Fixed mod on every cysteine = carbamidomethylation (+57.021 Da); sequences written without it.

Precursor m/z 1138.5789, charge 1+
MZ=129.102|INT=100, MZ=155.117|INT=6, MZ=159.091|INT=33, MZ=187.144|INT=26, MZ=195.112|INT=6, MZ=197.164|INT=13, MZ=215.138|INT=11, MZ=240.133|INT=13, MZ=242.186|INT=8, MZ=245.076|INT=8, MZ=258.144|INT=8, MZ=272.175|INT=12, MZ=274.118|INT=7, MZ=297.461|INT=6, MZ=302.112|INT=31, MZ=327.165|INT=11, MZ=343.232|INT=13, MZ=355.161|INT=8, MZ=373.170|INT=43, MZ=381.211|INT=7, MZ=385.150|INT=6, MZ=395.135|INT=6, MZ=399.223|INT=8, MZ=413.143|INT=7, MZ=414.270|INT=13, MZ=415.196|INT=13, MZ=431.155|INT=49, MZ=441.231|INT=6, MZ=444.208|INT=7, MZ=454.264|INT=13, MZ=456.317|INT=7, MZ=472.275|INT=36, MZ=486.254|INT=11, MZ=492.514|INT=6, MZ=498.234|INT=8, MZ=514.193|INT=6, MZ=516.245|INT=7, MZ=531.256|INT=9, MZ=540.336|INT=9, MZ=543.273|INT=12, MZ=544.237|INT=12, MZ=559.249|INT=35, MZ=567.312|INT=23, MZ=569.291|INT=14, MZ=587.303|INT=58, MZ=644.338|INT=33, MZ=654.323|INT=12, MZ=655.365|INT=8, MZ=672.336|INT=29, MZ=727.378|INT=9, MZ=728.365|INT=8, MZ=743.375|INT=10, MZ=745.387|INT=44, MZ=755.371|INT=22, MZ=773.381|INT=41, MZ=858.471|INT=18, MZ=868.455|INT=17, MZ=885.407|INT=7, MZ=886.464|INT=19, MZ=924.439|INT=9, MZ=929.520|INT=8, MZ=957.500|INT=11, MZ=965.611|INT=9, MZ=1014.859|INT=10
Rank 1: TLKEDWIAY
Confidence: 99%
Mods: none | Theoretical neutral mass: 1137.5706 Da | Matched intensity: 53% | Bond coverage: 7 of 8 | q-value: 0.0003 | Protein: Mitogen-activated protein kinase kinase kinase kinase 4 (MAP4K4, O95819) | Neutral mass: 1137.572 Da
Peak annotations: [(924.439, "y7"), (215.138, "b2 +TL"), (343.232, "b3 +K"), (472.275, "b4 +E"), (587.303, "b5 +D"), (773.381, "b6 +W"), (886.464, "b7 +I"), (957.500, "b8 +A"), (454.264, "b4-H2O"), (569.291, "b5-H2O"), (755.371, "b6-H2O"), (868.455, "b7-H2O"), (187.144, "a2"), (745.387, "a6"), (858.471, "a7"), (355.161, "int. KED-H2O"), (373.170, "int. KED"), (413.143, "int. EDW-H2O"), (415.196, "int. DWI"), (431.155, "int. EDW"), (486.254, "int. LKED"), (544.237, "int. EDWI"), (559.249, "int. KEDW"), (159.091, "immonium W")]

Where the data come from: Conditions of this sample: organism: Homo sapiens infected with Mycobacterium bovis BCG; strain: THP-1; material: macrophage-like cells (PMA-differentiated); treatment: infection with BCG-GFP; extract: HLA class I-bound peptides (W6/32 immunoprecipitation); fraction: pooled odd HPLC fractions. The samples were not digested with a protease. Instrument used: Orbitrap Fusion Lumos.